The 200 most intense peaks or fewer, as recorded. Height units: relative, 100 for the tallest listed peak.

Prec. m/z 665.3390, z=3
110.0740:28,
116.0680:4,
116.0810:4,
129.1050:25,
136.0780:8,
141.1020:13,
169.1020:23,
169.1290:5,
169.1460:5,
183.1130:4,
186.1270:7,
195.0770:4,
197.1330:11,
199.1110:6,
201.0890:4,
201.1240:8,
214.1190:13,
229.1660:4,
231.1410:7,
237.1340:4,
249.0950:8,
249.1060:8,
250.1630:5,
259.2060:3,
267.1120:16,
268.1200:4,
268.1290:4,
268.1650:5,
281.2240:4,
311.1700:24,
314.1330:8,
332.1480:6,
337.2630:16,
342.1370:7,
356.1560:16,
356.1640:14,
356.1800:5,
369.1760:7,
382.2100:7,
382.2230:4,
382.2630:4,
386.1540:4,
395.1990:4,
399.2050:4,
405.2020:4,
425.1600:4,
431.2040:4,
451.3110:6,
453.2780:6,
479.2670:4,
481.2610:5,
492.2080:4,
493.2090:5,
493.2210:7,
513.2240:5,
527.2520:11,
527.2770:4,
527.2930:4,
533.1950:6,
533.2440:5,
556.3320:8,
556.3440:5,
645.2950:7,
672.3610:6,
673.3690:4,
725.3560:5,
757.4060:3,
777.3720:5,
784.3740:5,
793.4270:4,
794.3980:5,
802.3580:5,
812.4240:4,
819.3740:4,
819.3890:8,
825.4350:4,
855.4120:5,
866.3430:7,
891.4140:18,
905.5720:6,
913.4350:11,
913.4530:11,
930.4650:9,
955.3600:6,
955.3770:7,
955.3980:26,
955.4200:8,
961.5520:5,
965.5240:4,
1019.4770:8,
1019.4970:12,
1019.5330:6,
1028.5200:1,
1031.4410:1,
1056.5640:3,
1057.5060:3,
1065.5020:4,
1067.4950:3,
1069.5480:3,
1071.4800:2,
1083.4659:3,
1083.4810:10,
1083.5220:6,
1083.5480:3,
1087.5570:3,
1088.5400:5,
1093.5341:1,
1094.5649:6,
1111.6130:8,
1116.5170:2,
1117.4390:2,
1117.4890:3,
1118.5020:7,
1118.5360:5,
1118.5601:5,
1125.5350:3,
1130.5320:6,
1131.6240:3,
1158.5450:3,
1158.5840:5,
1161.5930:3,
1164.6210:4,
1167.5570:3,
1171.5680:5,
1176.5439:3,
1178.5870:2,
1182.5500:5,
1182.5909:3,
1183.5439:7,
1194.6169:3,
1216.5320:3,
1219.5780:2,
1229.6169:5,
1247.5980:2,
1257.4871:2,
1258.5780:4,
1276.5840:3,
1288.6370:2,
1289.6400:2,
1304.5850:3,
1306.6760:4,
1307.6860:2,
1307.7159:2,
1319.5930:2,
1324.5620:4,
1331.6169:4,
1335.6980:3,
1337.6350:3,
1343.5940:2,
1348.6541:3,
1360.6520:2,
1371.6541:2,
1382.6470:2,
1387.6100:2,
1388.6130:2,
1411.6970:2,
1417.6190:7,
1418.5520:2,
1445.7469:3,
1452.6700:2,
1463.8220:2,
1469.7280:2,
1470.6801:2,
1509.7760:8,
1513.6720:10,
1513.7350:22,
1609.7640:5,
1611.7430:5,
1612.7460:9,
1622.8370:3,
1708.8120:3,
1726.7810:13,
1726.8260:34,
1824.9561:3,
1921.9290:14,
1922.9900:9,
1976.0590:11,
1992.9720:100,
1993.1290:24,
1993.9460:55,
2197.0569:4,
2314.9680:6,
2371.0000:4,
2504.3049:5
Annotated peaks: 356.16 = y3, 493.22 = y4, 955.40 = y8, 1083.48 = y9, 1182.55 = y10, 1513.67 = y13, 1612.75 = y14, 1726.83 = y15, 913.44 = y16^2, 1922.99 = y17, 169.10 = b2, 268.17 = b3, 382.21 = b4, 481.26 = b5, 812.42 = b8, 201.09 = y2-18, 1019.50 = y9-64, 1065.50 = y9-18, 533.24 = y9-18^2, 1118.56 = y10-64, 1247.60 = y11-64, 1348.65 = y12-64, 1708.81 = y15-18, 855.41 = y15-17^2, 250.16 = b3-18, 794.40 = b8-18, 141.10 = a2, 453.28 = a5, 1993.95 = precursor, 311.17 = int. PVN, 314.13 = int. TTE-18, 332.15 = int. TTE, 110.07 = immonium H, 1183.54 = y10 13C
Candidate sequences: {"APVNVTTEVKSVEM(ox)HHEA": "fairly confident, 90%"}
Mods: oxidation on M14; Calculated mass: 1992.9575 Da; Error: +18.9 ppm; Cleavages seen: 10 of 17; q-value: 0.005; Precursor neutral mass: 1992.995 Da; Order taken from the database: T6-E8, S11-M14, H16-A18

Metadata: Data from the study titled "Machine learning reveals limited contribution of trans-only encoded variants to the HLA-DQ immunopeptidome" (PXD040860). The sample analysed here came from Homo sapiens. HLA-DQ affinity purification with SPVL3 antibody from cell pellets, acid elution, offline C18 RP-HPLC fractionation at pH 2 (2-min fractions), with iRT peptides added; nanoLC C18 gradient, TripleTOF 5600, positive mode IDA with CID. Sample conditions: run type: fraction series; strain: IHW09100; material: HLA-homozygous B lymphoblastoid cells; medium: RPMI with 15% fetal bovine serum and sodium pyruvate; extract: HLA-DQ-bound peptides (SPVL3 antibody affinity eluate); fraction: RP-HPLC fraction 20. Digestion enzyme: none used. Spectra from TripleTOF 5600.